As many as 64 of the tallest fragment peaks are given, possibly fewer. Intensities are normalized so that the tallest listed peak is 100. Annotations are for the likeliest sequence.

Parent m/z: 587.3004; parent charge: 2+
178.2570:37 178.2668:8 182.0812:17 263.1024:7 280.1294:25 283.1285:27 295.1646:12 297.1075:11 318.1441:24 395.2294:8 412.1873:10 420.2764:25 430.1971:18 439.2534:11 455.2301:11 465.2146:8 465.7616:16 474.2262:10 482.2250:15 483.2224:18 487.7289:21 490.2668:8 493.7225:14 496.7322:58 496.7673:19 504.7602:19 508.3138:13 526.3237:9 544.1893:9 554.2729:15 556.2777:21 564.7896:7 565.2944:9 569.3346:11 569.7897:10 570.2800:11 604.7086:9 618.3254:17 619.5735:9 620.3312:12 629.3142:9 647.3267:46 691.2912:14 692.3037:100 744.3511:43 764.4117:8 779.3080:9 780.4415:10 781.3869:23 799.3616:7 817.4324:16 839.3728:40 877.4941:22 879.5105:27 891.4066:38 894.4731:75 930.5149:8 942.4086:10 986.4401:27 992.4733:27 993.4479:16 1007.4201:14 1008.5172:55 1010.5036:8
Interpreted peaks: 263.1024 is y2-NH3; 280.1294 is y2; 490.2668 is b4; 504.7602 is b8++; 556.2777 is y4; 618.3254 is b5; 781.3869 is b6; 799.3616 is y6; 894.4731 is b7; 1008.5172 is b8
Sequences that fit:
#1 KVFDQYLNF (99%)
PTMs: none; Elemental formula: C57H80N12O15; Mass error: -0.3 ppm; Species: Homo sapiens; Residues the ladder does not order: K1-F3
Likely interfering peptide: HFPATPLLDY/2 at m/z 587.30, with 182.0812 is y1; 297.1075 is y2; 554.2729 is b5; 620.3312 is y5; 764.4117 is b7; 877.4941 is b8

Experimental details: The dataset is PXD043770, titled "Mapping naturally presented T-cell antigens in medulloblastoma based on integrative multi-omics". The sample was sourced from Homo sapiens. Recorded for this sample: material: brain tumor tissue; clinical group: medulloblastoma; extract: HLA class I immunoprecipitation (W6/32). Take into account that no protease digestion was applied to these peptides. Note that the data were acquired on Orbitrap Fusion Lumos with CID fragmentation.